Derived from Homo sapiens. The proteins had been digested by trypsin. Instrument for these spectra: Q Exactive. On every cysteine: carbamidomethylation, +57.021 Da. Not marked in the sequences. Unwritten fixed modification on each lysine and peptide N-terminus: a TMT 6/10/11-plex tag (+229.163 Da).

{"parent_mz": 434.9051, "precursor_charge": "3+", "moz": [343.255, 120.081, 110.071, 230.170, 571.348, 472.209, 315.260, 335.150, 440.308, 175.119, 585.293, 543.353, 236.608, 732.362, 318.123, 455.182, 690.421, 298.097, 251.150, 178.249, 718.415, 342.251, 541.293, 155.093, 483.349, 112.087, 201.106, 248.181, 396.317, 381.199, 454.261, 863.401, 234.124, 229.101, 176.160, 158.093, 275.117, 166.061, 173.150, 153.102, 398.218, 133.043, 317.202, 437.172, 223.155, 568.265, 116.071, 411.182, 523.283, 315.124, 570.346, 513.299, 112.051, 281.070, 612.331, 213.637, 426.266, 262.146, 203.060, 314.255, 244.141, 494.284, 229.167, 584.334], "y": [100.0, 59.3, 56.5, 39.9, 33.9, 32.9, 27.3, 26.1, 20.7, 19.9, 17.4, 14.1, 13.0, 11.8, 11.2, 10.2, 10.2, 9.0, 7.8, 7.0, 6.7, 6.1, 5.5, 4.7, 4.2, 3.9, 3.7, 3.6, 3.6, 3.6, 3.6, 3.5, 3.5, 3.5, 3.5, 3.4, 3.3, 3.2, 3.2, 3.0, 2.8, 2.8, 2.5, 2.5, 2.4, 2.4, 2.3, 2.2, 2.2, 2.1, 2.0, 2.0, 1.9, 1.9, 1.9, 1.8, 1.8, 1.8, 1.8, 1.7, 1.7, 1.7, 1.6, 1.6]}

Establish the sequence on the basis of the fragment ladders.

Charge 3+ and m/z 434.9051 put the neutral mass of the precursor at 1301.693 Da.

The y series is read from the C-terminus and starts from water plus a proton (19.018):
y1 175.119: +156.101 = R
y2 335.150: +160.031 = C(+57.02)
y3 472.209: +137.059 = H
y4 585.293: +113.084 = L/I
y5 732.362: +147.069 = F
y6 863.401: +131.039 = M
Delta mass, final y ion to intact peptide (MH+): 439.30 = possibly L/I + P, after taking off the terminal +229.16 (order not shown)

b series read N-terminus first; origin at a proton (1.007):
b1 343.255: +342.248 = L/I with the terminal +229.16
b2 440.308: +97.053 = P
b3 571.348: +131.040 = M
b4 718.415: +147.067 = F

So the match is LPMFLHCR, and its mass works out to 1301.694 Da. Caveat: nothing in these steps tells L from I.

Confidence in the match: almost certain, 99%
Assignments: 110.071 -> imm H; 112.087 -> imm R-NH3; 120.081 -> imm F; 133.043 -> imm C(cam); 158.093 -> y1-NH3; 175.119 -> y1; 201.106 -> int. PM-CO; 223.155 -> int. LH-CO; 229.101 -> int. PM; 230.170 -> whole tag; 236.608 -> y3++; 251.150 -> int. LH; 298.097 -> int. HC; 315.260 -> a1; 318.123 -> y2-NH3; 335.150 -> y2; 343.255 -> b1; 398.218 -> int. FLH; 411.182 -> int. LHC; 440.308 -> b2; 455.182 -> y3-NH3; 472.209 -> y3; 543.353 -> a3; 568.265 -> y4-NH3; 571.348 -> b3; 585.293 -> y4; 690.421 -> a4; 718.415 -> b4; 732.362 -> y5; 863.401 -> y6